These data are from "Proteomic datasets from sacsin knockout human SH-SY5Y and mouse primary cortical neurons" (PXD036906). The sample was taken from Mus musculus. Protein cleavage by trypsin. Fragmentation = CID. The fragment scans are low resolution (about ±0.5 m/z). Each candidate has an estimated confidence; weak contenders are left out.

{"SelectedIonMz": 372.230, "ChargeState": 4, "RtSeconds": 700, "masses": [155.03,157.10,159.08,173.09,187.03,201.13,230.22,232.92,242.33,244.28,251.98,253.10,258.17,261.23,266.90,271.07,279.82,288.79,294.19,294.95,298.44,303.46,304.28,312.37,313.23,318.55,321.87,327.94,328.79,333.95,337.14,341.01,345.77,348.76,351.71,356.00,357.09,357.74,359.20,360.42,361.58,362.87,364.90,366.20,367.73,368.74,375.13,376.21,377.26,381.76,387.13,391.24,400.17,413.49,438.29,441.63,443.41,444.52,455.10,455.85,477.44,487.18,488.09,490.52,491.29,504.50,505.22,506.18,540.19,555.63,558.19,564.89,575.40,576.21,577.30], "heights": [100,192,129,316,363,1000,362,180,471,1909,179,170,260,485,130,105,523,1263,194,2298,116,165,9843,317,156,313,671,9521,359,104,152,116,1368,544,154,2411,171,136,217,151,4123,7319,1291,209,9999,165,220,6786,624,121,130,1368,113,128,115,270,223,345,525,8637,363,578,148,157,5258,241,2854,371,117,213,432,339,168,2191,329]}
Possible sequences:
1. [+229.1629]-K[+229.1629]HGEAEK[+229.1629], fairly high
Modified residues: a TMT 6/10/11-plex tag on the N-terminus, a TMT 6/10/11-plex tag on K1 and a TMT 6/10/11-plex tag on K7
Molecular formula: C57[13C]12H115N14[15N]3O18
Monoisotopic mass: 1484.8920 Da
Explained intensity: 71%
Cleavages seen: 5 of 6
Protein: Zinc finger CCCH domain-containing protein 15 (Zc3h15, Q3TIV5)
Organism: Mus musculus
Precursor neutral mass: 1484.891 Da
Residues whose order the peaks leave open: K1-H2
Assignments: 376.21 = y1, 505.22 = y2, 576.21 = y3, 288.79 = y3(2+), 362.87 = b2(2+), 391.24 = b3(2+), 455.85 = b4(2+), 304.28 = b4(3+), 491.29 = b5(2+), 327.94 = b5(3+), 367.73 = precursor-18(4+), 377.26 = y1 13C, 506.18 = y2 13C, 577.30 = y3 13C